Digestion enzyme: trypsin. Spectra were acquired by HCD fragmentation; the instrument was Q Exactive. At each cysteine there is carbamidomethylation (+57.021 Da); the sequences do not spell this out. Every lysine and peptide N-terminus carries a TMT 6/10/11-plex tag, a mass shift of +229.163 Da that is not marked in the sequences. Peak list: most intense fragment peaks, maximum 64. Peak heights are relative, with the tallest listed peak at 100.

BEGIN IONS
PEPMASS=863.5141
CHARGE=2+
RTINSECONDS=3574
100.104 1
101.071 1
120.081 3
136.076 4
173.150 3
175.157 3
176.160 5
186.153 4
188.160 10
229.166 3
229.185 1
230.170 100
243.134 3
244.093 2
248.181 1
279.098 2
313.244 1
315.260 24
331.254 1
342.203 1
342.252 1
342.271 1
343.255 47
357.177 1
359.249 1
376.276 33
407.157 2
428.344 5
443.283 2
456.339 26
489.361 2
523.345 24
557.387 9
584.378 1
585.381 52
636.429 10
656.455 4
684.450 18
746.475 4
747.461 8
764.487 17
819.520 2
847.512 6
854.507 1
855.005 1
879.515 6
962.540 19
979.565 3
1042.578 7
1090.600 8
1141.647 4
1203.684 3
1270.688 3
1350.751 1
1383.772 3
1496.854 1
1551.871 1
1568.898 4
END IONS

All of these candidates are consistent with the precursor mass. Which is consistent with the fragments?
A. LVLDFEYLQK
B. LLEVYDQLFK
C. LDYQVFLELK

Choice B, LLEVYDQLFK. b and y ions with a match: 4 for A, 18 for B and 5 for C.

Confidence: high
Peak annotations: 376.276 is y1, 523.345 is y2, 636.429 is y3, 764.487 is y4, 879.515 is y5, 1042.578 is y6, 1141.647 is y7, 1270.688 is y8, 1383.772 is y9, 343.255 is b1, 456.339 is b2, 585.381 is b3, 684.450 is b4, 847.512 is b5, 962.540 is b6, 1090.600 is b7, 1203.684 is b8, 1350.751 is b9, 359.249 is y1-NH3, 746.475 is y4-H2O, 747.461 is y4-NH3, 315.260 is a1, 428.344 is a2, 557.387 is a3, 656.455 is a4, 819.520 is a5, 854.507 is p-H2O^2+, 855.005 is p-NH3^2+, 243.134 is LE internal, 244.093 is DQ internal, 279.098 is YD internal, 342.203 is LEV internal, 357.177 is DQL internal, 407.157 is YDQ internal, 101.071 is imm. Q, 120.081 is imm. F, 136.076 is imm. Y, 230.170 is tag ion